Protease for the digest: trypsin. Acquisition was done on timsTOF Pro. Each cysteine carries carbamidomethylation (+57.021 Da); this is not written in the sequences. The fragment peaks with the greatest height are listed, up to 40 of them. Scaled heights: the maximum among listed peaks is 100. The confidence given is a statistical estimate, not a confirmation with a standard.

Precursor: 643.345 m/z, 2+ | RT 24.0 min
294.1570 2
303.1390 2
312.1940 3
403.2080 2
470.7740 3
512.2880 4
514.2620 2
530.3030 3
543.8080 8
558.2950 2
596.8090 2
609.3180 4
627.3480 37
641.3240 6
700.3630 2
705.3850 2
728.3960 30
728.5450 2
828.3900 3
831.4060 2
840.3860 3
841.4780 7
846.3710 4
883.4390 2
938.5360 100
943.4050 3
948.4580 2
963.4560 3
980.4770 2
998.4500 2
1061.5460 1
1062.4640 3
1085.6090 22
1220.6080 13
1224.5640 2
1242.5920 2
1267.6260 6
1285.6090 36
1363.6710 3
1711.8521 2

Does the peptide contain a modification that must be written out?
No modifications to list.

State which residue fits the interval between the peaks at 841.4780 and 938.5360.
Observed 97.0580, residue mass 97.0528, matched to proline (P).

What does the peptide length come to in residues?
It has 12 residues.

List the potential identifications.
  EAFPITPPQASK (confident)

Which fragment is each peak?
y9 = 938.5360, y6 = 627.3480, y7 = 728.3960, y10 = 1085.6090, y8 = 841.4780, b6-H2O = 641.3240, y5-H2O = 512.2880, PIT internal = 312.1940, y5 = 530.3030, b5 = 558.2950

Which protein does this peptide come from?
Intraflagellar Transport protein 80 (AM588_10009336, A0A0W8DMJ6), residues 236 to 247; the same sequence is also encoded elsewhere (other genes: 2).

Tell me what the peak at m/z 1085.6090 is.
The ion at m/z 1085.6090 is y10, corresponding to the last 10 residues (FPITPPQASK), charge 1+.

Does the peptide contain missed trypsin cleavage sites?
Missed sites: 0.